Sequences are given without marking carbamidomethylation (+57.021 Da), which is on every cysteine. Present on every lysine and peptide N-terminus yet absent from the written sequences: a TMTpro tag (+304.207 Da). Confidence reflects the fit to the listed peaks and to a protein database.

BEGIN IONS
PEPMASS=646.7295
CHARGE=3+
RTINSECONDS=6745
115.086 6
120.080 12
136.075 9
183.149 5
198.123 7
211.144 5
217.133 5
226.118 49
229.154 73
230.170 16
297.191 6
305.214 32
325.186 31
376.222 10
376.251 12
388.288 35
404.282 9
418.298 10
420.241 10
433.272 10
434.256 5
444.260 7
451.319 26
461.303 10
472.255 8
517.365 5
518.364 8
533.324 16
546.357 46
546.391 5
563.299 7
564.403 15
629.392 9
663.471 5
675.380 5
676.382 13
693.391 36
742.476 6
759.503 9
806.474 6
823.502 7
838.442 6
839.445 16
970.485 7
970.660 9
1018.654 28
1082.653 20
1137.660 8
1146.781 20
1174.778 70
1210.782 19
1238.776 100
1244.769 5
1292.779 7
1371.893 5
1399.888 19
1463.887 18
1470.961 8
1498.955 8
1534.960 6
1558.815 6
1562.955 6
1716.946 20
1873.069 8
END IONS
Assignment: AGLM[Oxidation]LKPQVFPL (near certain)
Mass error: -0.1 ppm
Cleavages seen: 9 of 11
Organism: Mus musculus
Precursor neutral mass: 1937.167 Da
Specificity: one end was not made by the enzyme
Order taken from the database: P7-Q8, P11-L12
Identified fragments: 229.154 is y2, 376.222 is y3, 376.251 is b1, 433.272 is b2, 546.357 is b3, 693.391 is b4, 806.474 is b5, 1238.776 is b6, 1463.887 is b8, 1562.955 is b9, 211.144 is y2-H2O, 629.392 is b4-CH4SO, 675.380 is b4-H2O, 742.476 is b5-CH4SO, 1174.778 is b6-CH4SO, 1399.888 is b8-CH4SO, 1498.955 is b9-CH4SO, 518.364 is a3, 1210.782 is a6, 1534.960 is a9, 325.186 is internal PQV, 472.255 is internal PQVF, 120.080 is immonium F, 305.214 is whole tag

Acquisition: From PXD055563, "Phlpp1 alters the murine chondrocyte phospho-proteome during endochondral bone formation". Sample species: Mus musculus. Digestion protease: trypsin. Data acquired on Orbitrap Fusion Lumos.